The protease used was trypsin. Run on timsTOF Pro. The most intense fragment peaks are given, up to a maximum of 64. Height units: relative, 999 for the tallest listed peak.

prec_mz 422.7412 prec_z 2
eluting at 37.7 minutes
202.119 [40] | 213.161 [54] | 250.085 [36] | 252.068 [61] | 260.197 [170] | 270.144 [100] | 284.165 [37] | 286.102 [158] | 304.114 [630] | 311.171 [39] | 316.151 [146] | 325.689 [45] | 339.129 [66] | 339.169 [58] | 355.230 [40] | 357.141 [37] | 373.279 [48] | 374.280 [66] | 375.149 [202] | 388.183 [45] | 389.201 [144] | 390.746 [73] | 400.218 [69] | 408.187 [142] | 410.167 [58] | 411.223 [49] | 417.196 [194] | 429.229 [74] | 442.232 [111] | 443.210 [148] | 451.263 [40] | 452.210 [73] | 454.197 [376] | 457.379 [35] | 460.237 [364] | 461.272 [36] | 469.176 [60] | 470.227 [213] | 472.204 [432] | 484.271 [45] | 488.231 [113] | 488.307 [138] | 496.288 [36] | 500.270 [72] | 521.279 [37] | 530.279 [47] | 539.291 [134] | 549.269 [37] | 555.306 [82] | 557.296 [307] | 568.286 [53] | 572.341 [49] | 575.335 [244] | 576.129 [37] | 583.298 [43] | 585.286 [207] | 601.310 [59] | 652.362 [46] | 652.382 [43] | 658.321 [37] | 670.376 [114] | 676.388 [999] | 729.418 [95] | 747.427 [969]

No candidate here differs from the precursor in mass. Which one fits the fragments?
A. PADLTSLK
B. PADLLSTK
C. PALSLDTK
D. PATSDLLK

D, which is PATSDLLK. Per candidate, the matched b and y ions number 4 for A, 2 for B, 2 for C and 9 for D.

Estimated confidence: 99%
Fragment annotation:
- y2+, 260.197
- y3+, 373.279
- y4+, 488.307
- y5+, 575.335
- y6+, 676.388
- y7+, 747.427
- b3+, 270.144
- b5+, 472.204
- b6+, 585.286
- y7-H2O+, 729.418
- b4-H2O+, 339.169
- b5-H2O+, 454.197
- a6+, 557.296
- internal-TSD-H2O, 286.102
- internal-TSD, 304.114
- internal-SDL, 316.151
- internal-ATSD, 375.149
- internal-TSDL, 417.196